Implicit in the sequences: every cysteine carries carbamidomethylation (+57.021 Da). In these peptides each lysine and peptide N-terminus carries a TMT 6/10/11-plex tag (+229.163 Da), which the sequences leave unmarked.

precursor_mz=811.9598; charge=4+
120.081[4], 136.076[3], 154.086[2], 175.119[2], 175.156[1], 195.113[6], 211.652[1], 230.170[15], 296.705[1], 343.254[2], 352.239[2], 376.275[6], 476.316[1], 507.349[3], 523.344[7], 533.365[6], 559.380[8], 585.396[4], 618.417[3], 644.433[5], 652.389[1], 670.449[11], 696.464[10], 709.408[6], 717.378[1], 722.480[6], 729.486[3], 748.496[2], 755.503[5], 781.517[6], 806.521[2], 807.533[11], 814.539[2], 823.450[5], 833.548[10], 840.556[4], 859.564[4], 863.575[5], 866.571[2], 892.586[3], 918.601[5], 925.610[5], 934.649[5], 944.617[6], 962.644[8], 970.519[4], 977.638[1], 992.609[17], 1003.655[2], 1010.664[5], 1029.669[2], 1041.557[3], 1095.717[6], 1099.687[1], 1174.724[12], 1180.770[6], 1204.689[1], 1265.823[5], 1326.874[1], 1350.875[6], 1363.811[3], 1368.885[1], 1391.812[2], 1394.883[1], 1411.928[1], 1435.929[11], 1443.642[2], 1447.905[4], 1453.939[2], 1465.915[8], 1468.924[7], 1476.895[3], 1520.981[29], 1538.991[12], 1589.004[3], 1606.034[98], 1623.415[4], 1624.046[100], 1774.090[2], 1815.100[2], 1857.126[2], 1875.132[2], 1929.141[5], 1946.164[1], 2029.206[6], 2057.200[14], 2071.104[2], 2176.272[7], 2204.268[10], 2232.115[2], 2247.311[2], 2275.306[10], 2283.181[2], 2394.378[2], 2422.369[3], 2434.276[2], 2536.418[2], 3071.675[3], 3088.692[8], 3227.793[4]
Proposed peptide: LYKVPDGKPENQFAFNGEFK, probability 99%
Bond coverage: 15 of 19; Species: Homo sapiens; Observed mass: 3243.810 Da; Order taken from the database: Y2-K3, P5-D6, G7-K8, P9-E10
Ions assigned:
120.08: immonium F
136.08: immonium Y
230.17: whole tag
343.25: b1
376.28: y1
523.34: y2
652.39: y3
709.41: y4
823.45: y5
863.58: b3
934.65: a4
962.64: b4
970.52: y6
1041.56: y7
1174.72: b6
1589.00: b8
1815.10: b10
1929.14: b11
2029.21: a12
2057.20: b12
2071.10: y14
2176.27: a13
2204.27: b13
2247.31: a14
2275.31: b14
2283.18: y16
2394.38: a15
2422.37: b15
2536.42: b16

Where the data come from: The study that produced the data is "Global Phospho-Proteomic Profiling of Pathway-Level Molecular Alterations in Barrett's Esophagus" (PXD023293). The sample material stems from Homo sapiens. Sample details: material: esophageal biopsy; multiplexed: Barrett's esophagus, paired adjacent normal and non-Barrett's control biopsies. Peptides were produced with trypsin as the protease. The measurements were made on Q Exactive HF-X. The software merged each recognised isotope cluster into one peak at charge 1.